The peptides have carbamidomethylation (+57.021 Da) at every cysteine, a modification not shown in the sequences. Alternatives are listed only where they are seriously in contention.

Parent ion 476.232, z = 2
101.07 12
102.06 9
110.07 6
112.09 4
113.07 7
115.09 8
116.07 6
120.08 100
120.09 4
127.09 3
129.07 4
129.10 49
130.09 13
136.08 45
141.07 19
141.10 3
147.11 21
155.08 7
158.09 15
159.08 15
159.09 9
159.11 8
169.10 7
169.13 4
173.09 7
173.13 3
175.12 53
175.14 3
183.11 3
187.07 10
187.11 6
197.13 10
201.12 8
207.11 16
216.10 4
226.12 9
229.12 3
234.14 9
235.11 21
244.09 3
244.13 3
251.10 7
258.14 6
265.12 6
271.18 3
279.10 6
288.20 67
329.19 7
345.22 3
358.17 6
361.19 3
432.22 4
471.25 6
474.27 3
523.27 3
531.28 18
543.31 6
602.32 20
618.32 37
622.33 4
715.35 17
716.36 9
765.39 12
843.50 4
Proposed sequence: ADFSGADLR
Match probability: 99%
PTMs: none | Calculated mass: 950.4458 Da | Measured neutral mass: 950.449 Da | Order not fixed by the main ion series: A1-D2, A6-D7
Peaks accounted for: internal GA-CO = 101.07; immonium R-NH3 = 112.09; immonium F = 120.08; internal GA = 129.07; y1-NH3+ = 158.09; a2+ = 159.08; y1+ = 175.12; b2+ = 187.07; internal DL-CO = 201.12; internal FS-CO = 207.11; internal DL = 229.12; internal FS = 235.11; internal GAD = 244.09; y2-NH3+ = 271.18; y2+ = 288.20; y4+ = 474.27; y5+ = 531.28; y6+ = 618.32; y7+ = 765.39

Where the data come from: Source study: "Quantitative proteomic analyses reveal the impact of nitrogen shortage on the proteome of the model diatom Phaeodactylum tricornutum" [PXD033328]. The sample derives from Phaeodactylum tricornutum. 20 µg protein stacked in NuPAGE gel, in-gel trypsin digestion, tip-based strong cation exchange into 4 fractions, C18 desalting; nanoLC (Reprosil C18, 140 min gradient) on Q Exactive HF, data-dependent MS/MS. Recorded for this sample: strain: Pt1 CCMP2561; material: cells; time: 7 days. Enzyme used for proteolysis: trypsin. Instrument and fragmentation method: Q Exactive HF, HCD.